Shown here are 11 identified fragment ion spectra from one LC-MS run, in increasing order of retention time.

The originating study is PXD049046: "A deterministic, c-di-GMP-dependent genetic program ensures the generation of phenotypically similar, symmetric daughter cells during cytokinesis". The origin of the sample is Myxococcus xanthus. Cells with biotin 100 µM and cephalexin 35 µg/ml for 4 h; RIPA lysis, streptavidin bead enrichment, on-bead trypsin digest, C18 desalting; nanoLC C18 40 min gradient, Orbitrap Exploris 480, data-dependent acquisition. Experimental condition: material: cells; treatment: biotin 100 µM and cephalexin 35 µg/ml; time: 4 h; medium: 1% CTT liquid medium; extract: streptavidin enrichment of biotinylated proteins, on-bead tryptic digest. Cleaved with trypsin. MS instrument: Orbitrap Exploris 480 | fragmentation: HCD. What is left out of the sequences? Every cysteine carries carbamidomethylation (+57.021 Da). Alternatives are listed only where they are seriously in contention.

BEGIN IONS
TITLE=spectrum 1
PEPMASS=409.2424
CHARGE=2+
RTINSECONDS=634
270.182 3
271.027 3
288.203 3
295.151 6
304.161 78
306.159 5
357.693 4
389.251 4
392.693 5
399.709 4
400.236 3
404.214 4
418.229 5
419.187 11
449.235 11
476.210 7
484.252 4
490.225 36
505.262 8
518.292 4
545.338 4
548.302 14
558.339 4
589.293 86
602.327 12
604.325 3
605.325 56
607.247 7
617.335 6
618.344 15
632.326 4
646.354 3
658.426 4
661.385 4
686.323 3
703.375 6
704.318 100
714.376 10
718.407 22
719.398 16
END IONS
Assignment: VGIVTSNK (fairly confident)
Formula: C35H64N10O12
Theoretical neutral mass: 816.4705 Da
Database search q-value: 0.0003
Matched peaks:
mz,ion
270.182,b3+
400.236,precursor-H2O++
449.235,y4+
548.302,y5+
661.385,y6+
718.407,y7+
Apparently also in the isolation window: IDVADER (2+, m/z 409.21): y2+ 304.161, y3+ 419.187, y4+ 490.225, y5+ 589.293, y6+ 704.318

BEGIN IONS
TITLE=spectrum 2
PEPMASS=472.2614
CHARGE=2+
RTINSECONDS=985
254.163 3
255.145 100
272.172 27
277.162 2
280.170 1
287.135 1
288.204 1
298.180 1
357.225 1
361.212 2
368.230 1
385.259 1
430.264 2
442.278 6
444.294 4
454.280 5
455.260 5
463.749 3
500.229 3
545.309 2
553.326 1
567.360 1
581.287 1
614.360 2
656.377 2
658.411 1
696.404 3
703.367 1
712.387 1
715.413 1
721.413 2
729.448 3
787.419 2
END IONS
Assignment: RMPDVLGR (fairly confident)
Formula: C39H70N14O11S
Theoretical neutral mass: 942.5069 Da
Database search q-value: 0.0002
Matched peaks:
mz,ion
444.294,y4+
463.749,precursor-NH3++
500.229,b4+
581.287,b5-H2O+
656.377,y6+
712.387,b6+
787.419,y7+
Apparently also in the isolation window: SRLPLEPAHIQR (3+, m/z 472.94): b3+ 357.225, b4+ 454.280, y4+ 553.326, y6+ 721.413

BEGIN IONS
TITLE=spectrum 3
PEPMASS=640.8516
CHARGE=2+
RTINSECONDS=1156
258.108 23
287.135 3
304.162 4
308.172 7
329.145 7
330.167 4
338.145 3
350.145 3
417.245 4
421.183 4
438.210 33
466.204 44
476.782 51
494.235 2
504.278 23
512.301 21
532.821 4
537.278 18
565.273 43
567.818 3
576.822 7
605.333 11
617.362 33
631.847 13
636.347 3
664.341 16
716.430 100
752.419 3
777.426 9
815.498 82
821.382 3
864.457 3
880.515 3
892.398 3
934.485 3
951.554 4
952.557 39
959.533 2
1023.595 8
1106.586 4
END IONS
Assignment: AGEAHVVLSLER (confident)
Formula: C55H93N17O18
Theoretical neutral mass: 1279.6884 Da
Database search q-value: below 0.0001
Matched peaks:
mz,ion
258.108,b3+
287.135,y2-NH3+
304.162,y2+
308.172,internal AHV
329.145,b4+
330.167,internal SLE
338.145,internal EAH
417.245,y3+
438.210,a5+
466.204,b5+
476.782,y8++
504.278,y4+
512.301,y9++
537.278,a6+
565.273,b6+
567.818,y10-H2O++
576.822,y10++
605.333,y11++
617.362,y5+
631.847,precursor-H2O++
636.347,a7+
664.341,b7+
716.430,y6+
777.426,b8+
815.498,y7+
864.457,b9+
952.557,y8+
959.533,b10-H2O+
1023.595,y9+
1106.586,b11+

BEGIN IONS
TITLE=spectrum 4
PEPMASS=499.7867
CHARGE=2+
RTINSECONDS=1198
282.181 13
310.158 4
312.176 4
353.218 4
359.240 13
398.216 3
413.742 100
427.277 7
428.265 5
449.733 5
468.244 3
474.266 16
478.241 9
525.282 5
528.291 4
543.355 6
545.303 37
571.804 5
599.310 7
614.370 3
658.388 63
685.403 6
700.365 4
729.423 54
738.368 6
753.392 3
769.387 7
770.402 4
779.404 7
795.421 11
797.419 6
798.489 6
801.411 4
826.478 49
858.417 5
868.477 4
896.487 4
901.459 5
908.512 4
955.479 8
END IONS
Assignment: TAPALADLAR (confident)
Formula: C43H75N13O14
Theoretical neutral mass: 997.5556 Da
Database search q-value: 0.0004
Matched peaks:
mz,ion
282.181,internal PAL
353.218,internal APAL
359.240,y3+
413.742,y8++
468.244,internal PALAD
474.266,y4+
545.303,y5+
658.388,y6+
729.423,y7+
826.478,y8+

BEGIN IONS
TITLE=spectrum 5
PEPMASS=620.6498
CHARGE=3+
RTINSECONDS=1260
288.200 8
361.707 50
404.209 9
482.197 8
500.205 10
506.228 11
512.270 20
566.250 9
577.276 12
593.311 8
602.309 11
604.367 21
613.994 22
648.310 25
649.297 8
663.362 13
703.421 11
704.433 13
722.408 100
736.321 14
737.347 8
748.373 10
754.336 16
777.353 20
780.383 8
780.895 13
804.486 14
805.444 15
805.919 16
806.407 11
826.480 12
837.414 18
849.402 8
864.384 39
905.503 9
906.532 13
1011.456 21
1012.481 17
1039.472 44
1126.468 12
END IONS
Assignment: IADHETSIDGVPITTYK (fairly confident)
Formula: C82H130N20O29
Theoretical neutral mass: 1858.9313 Da
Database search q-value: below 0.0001
Matched peaks:
mz,ion
361.707,y6++
512.270,y4+
566.250,b5+
649.297,b6-H2O+
722.408,y6+
736.321,b7-H2O+
754.336,b7+
780.895,y14++
849.402,b8-H2O+
1039.472,b10+
Apparently also in the isolation window: LDFSEACRIE (2+, m/z 620.29): y4+ 577.276, y5+ 648.310, y6+ 777.353, y7+ 864.384, y8+ 1011.456

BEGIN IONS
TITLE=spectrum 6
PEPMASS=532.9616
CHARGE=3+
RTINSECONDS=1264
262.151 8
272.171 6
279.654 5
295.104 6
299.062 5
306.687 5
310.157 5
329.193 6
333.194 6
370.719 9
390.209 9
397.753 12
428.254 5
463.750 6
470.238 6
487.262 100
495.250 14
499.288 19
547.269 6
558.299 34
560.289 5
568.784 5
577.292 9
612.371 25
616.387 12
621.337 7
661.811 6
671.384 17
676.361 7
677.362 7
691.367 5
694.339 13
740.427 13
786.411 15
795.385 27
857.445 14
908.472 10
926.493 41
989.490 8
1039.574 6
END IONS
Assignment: KALDALQADLAPSQR (confident)
Formula: C68H117N21O23
Theoretical neutral mass: 1595.8631 Da
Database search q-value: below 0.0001
Matched peaks:
mz,ion
279.654,y5++
306.687,b6++
370.719,b7++
390.209,y3+
428.254,b4+
463.750,b9++
470.238,y4-NH3+
487.262,y4+
499.288,b5+
558.299,y5+
612.371,b6+
671.384,y6+
740.427,b7+
786.411,y7+
857.445,y8+
908.472,b9-H2O+
926.493,b9+
1039.574,b10+

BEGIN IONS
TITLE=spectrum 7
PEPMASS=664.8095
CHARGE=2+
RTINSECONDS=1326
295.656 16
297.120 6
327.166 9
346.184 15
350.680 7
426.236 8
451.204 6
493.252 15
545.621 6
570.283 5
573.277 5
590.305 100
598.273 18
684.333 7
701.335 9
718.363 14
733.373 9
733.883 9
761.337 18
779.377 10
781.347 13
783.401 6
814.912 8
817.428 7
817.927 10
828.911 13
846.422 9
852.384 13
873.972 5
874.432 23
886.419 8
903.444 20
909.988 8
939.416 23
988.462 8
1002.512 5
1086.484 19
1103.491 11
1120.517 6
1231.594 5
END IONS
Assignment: ELFSADFQSER (fairly confident)
Formula: C58H85N15O21
Theoretical neutral mass: 1327.6044 Da
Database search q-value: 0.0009
Matched peaks:
mz,ion
781.347,y6+
852.384,y7+
939.416,y8+
1086.484,y9+

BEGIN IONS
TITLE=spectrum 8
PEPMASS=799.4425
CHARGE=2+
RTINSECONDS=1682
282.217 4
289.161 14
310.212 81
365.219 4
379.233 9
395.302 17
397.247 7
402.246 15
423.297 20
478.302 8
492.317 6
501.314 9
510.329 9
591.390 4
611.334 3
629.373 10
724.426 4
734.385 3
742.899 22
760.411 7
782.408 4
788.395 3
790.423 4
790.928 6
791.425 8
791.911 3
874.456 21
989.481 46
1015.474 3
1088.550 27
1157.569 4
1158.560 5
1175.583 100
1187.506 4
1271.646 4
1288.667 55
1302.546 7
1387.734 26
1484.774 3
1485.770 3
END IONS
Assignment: LPVISVDNMQVINR (confident)
Formula: C69H120N20O21S
Theoretical neutral mass: 1596.8658 Da
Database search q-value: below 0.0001
Matched peaks:
mz,ion
282.217,a3+
289.161,y2+
310.212,b3+
395.302,a4+
397.247,internal PVIS
402.246,y3+
423.297,b4+
492.317,b5-H2O+
501.314,y4+
510.329,b5+
591.390,b6-H2O+
629.373,y5+
724.426,b7+
734.385,y13-NH3++
742.899,y13++
760.411,y6+
790.928,precursor-NH3++
791.425,precursor-NH3++ M+1
874.456,y7+
989.481,y8+
1088.550,y9+
1157.569,y10-H2O+
1158.560,y10-NH3+
1175.583,y10+
1271.646,y11-NH3+
1288.667,y11+
1387.734,y12+

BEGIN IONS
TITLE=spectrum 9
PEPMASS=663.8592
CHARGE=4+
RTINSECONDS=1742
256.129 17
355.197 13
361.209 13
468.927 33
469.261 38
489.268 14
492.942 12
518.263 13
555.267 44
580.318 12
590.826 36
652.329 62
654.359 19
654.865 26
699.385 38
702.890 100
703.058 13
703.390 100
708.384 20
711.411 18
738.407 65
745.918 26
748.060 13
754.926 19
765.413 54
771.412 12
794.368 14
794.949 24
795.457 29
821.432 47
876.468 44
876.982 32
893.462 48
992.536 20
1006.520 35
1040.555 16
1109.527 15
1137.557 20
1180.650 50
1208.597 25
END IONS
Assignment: INLAEQGYDLNKIPYVIQYNKR (fairly confident)
Formula: C121H190N32O35
Theoretical neutral mass: 2651.4071 Da
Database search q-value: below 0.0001
Matched peaks:
mz,ion
580.318,y4+
590.826,y9++
652.329,b6-NH3+
702.890,y11-NH3++
703.390,y11-NH3++ M+1
708.384,y5+
711.411,y11++
771.412,y19+++
992.536,y16++
1180.650,y9+

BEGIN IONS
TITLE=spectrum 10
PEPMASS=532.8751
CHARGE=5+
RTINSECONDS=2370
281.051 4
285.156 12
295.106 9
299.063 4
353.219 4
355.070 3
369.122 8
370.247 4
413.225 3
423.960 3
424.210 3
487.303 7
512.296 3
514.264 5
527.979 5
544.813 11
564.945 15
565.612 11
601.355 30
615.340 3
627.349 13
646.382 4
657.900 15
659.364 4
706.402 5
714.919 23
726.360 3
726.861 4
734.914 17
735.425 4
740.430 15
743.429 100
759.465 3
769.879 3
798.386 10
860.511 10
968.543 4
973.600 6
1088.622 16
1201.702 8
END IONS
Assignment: ERIDLLLDPGSFCELDKFVTHR (fairly confident)
Formula: C118H186N32O36S
Theoretical neutral mass: 2659.3428 Da
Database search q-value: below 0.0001
Matched peaks:
mz,ion
413.225,y3+
512.296,y4+
514.264,b4+
564.945,y14+++
627.349,b5+
659.364,y5+
726.360,y11++
726.861,y11++ M+1
740.430,b6+
769.879,y12++
798.386,y13++
968.543,b8+
Apparently also in the isolation window: IGNLLDITLKELEK (3+, m/z 533.65): b3+ 285.156, y5+ 646.382, y6+ 759.465, y7+ 860.511, y8+ 973.600, y9+ 1088.622, y10+ 1201.702

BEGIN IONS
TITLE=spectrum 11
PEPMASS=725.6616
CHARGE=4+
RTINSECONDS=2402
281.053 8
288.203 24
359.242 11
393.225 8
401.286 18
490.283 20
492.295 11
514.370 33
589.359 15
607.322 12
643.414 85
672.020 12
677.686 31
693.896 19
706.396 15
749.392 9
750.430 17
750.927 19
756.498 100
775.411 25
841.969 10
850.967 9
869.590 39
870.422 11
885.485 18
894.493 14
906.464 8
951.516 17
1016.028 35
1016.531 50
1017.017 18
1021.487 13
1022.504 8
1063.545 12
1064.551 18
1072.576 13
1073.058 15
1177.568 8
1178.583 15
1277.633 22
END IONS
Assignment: LAAHVDVKPEQVVLGSGSNELIELLIR (confident)
Formula: C129H219N35O40
Theoretical neutral mass: 2898.6179 Da
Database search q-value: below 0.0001
Matched peaks:
mz,ion
288.203,y2+
393.225,b4+
401.286,y3+
492.295,b5+
514.370,y4+
607.322,b6+
643.414,y5+
677.686,b20+++
693.896,b13++
706.396,b7+
750.430,b14++
750.927,b14++ M+1
756.498,y6+
841.969,b17-H2O++
850.967,b17++
869.590,y7+
885.485,b18-H2O++
894.493,b18++
951.516,b19++
1016.028,b20++
1016.531,b20++ M+1
1063.545,b21-H2O++
1072.576,b21++